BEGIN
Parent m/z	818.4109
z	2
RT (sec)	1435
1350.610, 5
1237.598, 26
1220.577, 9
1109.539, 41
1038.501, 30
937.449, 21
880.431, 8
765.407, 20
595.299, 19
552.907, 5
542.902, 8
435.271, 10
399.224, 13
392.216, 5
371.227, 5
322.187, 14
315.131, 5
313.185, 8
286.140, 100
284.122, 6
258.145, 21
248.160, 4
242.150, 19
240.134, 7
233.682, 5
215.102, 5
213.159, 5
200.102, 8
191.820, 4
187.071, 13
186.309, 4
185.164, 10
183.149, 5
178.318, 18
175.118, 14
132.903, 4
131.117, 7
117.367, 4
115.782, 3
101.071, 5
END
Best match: ADVIQATGDAVC[+57.0215]IFR (confidence 0.99)
Mods: carbamidomethylation on C12
Chemical formula: C70H114N20O23S
Error: -0.9 ppm
Cleavages seen: 12 of 14
Observed mass: 1634.807 Da
Annotated peaks: 175.118 y1; 322.187 y2; 435.271 y3; 595.299 y4; 765.407 y6; 880.431 y7; 937.449 y8; 1038.501 y9; 1109.539 y10; 1237.598 y11; 187.071 b2; 286.140 b3; 399.224 b4; 1220.577 y11-NH3; 258.145 a3; 371.227 a4; 185.164 internal VI-CO; 200.102 internal QA; 213.159 internal VI; 215.102 internal DV; 242.150 internal IQ; 313.185 internal IQA; 101.071 immonium Q

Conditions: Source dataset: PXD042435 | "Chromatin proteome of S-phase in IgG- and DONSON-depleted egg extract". Sample source (organism): Xenopus laevis. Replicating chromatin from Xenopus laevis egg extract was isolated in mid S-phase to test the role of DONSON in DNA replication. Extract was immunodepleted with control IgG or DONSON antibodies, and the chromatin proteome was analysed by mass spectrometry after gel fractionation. Enzymatic digestion was performed using trypsin. Note that the instrument was Orbitrap Fusion Lumos.